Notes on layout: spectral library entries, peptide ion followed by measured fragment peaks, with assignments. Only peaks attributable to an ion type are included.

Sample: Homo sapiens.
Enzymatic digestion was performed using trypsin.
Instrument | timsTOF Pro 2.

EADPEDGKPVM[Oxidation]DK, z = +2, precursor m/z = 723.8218
542.203 53 b5
605.296 178 y5
615.282 35 y11-17(2+)
623.778 78 y11(2+)
669.384 48 y6-64
773.398 45 y7-17
790.406 56 y7
905.439 54 y8
1034.482 66 y9
1067.536 108 y10-64
1131.528 683 y10
1446.629 999 precursor
Match probability: 0.99

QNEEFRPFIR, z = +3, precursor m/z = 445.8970
435.263 83 y3
532.322 897 y4
538.281 127 y8-18(2+)
538.788 184 y8-17(2+)
671.389 205 y5-17
818.462 148 y6-17
835.496 550 y6
947.514 203 y7-17
964.532 180 y7
1093.582 999 y8
1207.618 730 y9
Match probability: 0.99